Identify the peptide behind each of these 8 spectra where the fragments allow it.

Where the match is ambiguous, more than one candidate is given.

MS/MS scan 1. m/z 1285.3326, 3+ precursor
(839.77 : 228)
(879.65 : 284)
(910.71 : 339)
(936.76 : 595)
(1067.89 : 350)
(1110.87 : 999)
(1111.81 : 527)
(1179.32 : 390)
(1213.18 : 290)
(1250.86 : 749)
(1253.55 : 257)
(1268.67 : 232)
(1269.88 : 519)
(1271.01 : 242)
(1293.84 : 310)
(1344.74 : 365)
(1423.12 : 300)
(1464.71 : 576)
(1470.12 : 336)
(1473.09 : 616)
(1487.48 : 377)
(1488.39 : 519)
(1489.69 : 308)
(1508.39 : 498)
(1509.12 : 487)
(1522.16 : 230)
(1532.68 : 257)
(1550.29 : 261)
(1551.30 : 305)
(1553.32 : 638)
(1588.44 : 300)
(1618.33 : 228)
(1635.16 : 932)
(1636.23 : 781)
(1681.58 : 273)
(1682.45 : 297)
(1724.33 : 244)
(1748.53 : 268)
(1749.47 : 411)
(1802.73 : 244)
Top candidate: AQPLGTISAAPWGSALILPISYTYIAMMGSEGLTSASK (confidence 60%)
Matched peaks: 1110.87: y21++; 1635.16: b17; 1636.23: b17 isotope; 1250.86: b13; 1473.09: y28++; 936.76: y10; 1488.39: b29++; 1269.88: y13; 1508.39: y29++; 1067.89: y11; 910.71: b10; 879.65: y9; 1681.58: b33++; 1271.01: y13 isotope; 1522.16: b16; 839.77: b9

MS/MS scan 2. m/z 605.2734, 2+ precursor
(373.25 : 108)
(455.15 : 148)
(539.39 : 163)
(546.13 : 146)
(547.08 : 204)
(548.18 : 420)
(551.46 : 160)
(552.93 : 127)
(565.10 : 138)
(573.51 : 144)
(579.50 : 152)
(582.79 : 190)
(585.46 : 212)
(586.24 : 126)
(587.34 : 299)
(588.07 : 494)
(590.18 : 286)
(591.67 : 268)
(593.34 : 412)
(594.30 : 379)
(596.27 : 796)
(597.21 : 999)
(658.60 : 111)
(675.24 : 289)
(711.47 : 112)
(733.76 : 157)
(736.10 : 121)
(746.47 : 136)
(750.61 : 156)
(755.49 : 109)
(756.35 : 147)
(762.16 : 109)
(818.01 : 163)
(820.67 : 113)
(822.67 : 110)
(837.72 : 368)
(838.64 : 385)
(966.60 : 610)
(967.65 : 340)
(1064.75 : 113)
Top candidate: DKESSWSNEK (confidence 99%)
Precursor mass error: +1.1 ppm | Bond coverage: 5 of 9 | Protein: Germin-like protein (SELMODRAFT_228450, D8S187) | Taxon: Selaginella moellendorffii
Matched peaks: 596.27: precursor-H2O++; 966.60: y8; 548.18: y9++; 837.72: y7; 967.65: y8 isotope; 750.61: y6; 820.67: b7; 373.25: b3

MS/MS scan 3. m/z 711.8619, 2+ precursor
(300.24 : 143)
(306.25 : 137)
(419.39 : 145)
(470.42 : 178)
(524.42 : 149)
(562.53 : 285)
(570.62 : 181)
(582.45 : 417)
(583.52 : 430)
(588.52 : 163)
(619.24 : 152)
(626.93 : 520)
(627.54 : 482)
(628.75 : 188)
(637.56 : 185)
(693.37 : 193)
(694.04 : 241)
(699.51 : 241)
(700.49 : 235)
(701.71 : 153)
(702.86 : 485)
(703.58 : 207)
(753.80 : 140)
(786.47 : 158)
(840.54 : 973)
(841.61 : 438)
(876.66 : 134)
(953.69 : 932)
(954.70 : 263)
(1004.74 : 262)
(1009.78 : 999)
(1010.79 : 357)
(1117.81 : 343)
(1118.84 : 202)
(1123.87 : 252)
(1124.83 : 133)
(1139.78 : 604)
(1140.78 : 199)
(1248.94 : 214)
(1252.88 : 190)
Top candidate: DALNPFQLWYR (confidence 99%)
Precursor mass error: +0.0 ppm | Bond coverage: 6 of 10
Matched peaks: 1009.78: y7; 702.86: precursor-H2O++; 1010.79: y7 isotope; 562.53: y8++; 1123.87: y8; 1248.94: b10; 637.56: y4; 786.47: b7; 619.24: y9++; 524.42: y3; 300.24: b3; 1124.83: y8 isotope

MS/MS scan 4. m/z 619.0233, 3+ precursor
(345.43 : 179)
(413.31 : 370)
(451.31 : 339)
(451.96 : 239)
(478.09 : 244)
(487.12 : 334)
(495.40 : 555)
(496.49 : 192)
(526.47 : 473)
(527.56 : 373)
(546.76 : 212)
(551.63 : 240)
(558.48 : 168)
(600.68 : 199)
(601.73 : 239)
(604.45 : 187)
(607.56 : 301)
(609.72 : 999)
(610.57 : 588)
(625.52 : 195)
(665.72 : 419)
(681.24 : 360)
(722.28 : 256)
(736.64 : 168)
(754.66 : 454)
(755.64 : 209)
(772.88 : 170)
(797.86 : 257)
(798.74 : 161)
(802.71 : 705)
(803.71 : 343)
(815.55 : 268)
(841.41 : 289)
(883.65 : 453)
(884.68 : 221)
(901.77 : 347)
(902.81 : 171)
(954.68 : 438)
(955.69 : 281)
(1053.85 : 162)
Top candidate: RQPIPPIVAEEVLTHR (confidence 99%)
Precursor mass error: +0.3 ppm | Bond coverage: 10 of 15 | Protein: Uncharacterized protein (SELMODRAFT_158543, D8SV21) | Taxon: Selaginella moellendorffii
Matched peaks: 802.71: b7; 495.40: b4; 526.47: y4; 754.66: y6; 883.65: y7; 954.68: y8; 665.72: b12++; 413.31: y3; 681.24: y12++; 901.77: b8; 803.71: b7 isotope; 451.31: b8++; 487.12: b9++; 841.41: b15++ or y15-H2O++; 955.69: y8 isotope; 722.28: b13++; 478.09: y8++ or b9-H2O++; 551.63: b10++; 884.68: y7 isotope; 755.64: y6 isotope; 625.52: y5; 496.49: b4 isotope; 345.43: b6++; 902.81: b8 isotope; 772.88: b14++; 736.64: y6-H2O; 1053.85: y9

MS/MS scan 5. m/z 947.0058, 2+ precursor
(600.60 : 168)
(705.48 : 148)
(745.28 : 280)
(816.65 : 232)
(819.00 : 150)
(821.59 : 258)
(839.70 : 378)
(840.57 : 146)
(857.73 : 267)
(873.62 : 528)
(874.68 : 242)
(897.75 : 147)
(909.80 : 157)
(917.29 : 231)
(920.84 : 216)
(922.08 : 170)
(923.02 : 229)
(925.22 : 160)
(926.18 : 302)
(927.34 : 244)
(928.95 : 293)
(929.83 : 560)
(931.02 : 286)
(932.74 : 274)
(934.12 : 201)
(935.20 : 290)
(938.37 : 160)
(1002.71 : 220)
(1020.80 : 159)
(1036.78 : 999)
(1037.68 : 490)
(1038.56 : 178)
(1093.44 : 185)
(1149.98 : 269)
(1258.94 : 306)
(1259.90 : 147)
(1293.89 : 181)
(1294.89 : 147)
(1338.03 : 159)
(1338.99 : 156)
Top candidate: ASVVQASTIYGDTPATIAK (confidence 90%)
Precursor mass error: +4.2 ppm | Bond coverage: 6 of 18
Matched peaks: 1036.78: y10; 873.62: y9; 1037.68: y10 isotope; 839.70: b9-H2O; 1149.98: y11; 857.73: b9; 874.68: y9 isotope; 816.65: y8; 1002.71: b10-H2O; 1293.89: b13; 600.60: y6; 938.37: precursor-H2O++; 1020.80: b10; 1338.03: y13; 1338.99: y13 isotope; 1294.89: b13 isotope; 840.57: b9-H2O isotope

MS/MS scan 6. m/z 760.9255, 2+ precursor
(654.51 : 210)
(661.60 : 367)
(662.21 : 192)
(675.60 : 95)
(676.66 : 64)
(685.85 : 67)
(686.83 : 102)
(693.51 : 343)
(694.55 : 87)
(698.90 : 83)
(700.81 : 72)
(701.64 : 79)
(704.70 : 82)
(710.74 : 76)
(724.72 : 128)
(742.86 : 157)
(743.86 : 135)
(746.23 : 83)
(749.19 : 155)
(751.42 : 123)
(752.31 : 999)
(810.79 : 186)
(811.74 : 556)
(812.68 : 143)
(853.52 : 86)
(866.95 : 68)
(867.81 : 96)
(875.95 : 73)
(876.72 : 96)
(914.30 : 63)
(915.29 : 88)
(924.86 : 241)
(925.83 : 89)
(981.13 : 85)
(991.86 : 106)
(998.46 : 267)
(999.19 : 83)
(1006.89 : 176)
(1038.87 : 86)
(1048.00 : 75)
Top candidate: QAGPENLPELLALR (confidence 90%)
Precursor mass error: +0.4 ppm | Bond coverage: 4 of 13 | Protein: THIF-type NAD/FAD binding fold domain-containing protein (SELMODRAFT_113369, D8SC95) | Taxon: Selaginella moellendorffii
Matched peaks: 752.31: precursor-H2O++; 811.74: y7; 661.60: y12++; 693.51: b7-NH3; 924.86: y8; 812.68: y7 isotope; 925.83: y8 isotope; 694.55: b7-NH3 isotope; 1038.87: y9; 710.74: b7

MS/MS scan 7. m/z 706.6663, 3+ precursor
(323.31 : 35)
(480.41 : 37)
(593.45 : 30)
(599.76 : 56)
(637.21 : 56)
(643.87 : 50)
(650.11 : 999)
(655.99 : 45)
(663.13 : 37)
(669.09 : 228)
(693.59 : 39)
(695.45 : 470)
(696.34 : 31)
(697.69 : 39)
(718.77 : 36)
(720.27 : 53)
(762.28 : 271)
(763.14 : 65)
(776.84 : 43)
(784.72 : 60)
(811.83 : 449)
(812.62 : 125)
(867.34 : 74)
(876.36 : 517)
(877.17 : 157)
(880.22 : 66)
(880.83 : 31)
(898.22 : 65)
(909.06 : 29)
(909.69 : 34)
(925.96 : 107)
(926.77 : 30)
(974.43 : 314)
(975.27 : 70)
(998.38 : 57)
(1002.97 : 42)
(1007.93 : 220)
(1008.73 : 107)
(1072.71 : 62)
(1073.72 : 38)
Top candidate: NGPVEVSYTVYEDFAHYK (confidence 90%)
Precursor mass error: +1.4 ppm | Bond coverage: 4 of 17
Matched peaks: 650.11: y16+++; 876.36: y14++; 811.83: y13++; 974.43: y16++; 762.28: y6-H2O or y12++; 669.09: y17+++

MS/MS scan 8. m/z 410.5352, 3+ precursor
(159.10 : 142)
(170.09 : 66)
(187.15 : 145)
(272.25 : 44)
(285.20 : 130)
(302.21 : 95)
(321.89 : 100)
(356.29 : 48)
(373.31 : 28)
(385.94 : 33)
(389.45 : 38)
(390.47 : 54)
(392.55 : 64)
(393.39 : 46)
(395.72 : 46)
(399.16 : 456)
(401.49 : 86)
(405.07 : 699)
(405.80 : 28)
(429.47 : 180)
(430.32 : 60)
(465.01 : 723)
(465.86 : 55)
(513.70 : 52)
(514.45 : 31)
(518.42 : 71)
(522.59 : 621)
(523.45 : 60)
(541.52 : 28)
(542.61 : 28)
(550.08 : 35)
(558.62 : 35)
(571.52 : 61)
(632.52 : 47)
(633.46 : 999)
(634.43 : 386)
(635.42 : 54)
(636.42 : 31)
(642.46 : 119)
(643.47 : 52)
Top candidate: WDASKPDGTPR (confidence 99%)
Precursor mass error: +0.1 ppm | Bond coverage: 5 of 10
Matched peaks: 465.01: y9++; 522.59: y10++; 429.47: y8++ or b8++; 187.15: y3++ or b3++; 159.10: immonium W; 642.46: y6; 321.89: y6++; 302.21: b2; 643.47: y6 isotope; 272.25: y2; 385.94: y7++

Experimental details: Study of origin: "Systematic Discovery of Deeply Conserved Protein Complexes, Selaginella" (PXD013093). In terms of species, the sample is from Selaginella moellendorffii. Protease: trypsin. Instrument of acquisition: Orbitrap Fusion Lumos. The fragment scans are low resolution (about ±0.5 m/z).